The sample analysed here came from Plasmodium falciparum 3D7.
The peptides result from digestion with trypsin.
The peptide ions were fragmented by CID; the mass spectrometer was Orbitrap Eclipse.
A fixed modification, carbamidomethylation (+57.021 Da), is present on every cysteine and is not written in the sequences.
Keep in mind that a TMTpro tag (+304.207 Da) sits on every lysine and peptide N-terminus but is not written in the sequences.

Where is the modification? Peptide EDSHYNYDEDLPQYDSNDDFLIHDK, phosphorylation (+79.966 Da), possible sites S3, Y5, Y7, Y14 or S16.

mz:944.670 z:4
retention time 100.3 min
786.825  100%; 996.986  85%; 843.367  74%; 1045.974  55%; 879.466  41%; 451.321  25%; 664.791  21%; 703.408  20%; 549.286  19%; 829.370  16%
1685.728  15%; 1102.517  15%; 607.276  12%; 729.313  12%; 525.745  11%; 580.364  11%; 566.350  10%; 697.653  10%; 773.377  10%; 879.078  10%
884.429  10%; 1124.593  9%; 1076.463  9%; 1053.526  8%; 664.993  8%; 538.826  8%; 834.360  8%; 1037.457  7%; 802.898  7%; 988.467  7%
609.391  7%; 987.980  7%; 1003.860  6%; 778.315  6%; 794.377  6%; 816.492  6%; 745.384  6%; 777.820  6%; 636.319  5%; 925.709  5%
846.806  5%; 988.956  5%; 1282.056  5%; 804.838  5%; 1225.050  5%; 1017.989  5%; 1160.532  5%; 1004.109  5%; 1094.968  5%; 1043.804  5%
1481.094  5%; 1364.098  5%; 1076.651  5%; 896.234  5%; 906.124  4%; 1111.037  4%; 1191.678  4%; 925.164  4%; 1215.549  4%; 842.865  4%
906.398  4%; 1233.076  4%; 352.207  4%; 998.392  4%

EDSHYNYDEDLPQYDS[Phospho]NDDFLIHDK, modified at S16. For y10++ at 794.377 and b15++ at 1094.968, S16 gives a match and placement on Y14 gives none. Ion evidence (b10++ at 786.825, b11++ at 843.367 and y14++ at 1045.974) fits S16, not Y7. A modification at S16 accounts for b10++ at 786.825, b11++ at 843.367 and y14++ at 1045.974, whereas one at Y5 does not.

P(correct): 0.99
What each peak is: 786.83 -> b10++, 996.99 -> y14-H3PO4++, 843.37 -> b11++, 1045.97 -> y14++, 451.32 -> y1, 664.79 -> b8++, 703.41 -> y3, 549.29 -> b2, 1685.73 -> b11, 1102.52 -> y15++, 607.28 -> b7++, 729.31 -> b9++, 525.75 -> b6++, 566.35 -> y2, 697.65 -> y14+++, 773.38 -> b4, 884.43 -> y12-H3PO4++, 1076.46 -> y23+++, 1053.53 -> y15-H3PO4++, 538.83 -> y6++, 834.36 -> b11-H2O++, 1037.46 -> b14++, 802.90 -> y11-H3PO4++, 778.32 -> b10-NH3++, 794.38 -> y10++, 816.49 -> y4, 745.38 -> y10-H3PO4++, 777.82 -> b10-H2O++, 636.32 -> b3, 1282.06 -> y18++, 1094.97 -> b15++, 1076.65 -> y6, 1111.04 -> y16-H3PO4++, 1191.68 -> y7, 1215.55 -> y17-H2O++, 1233.08 -> y18-H3PO4++, 352.21 -> y3++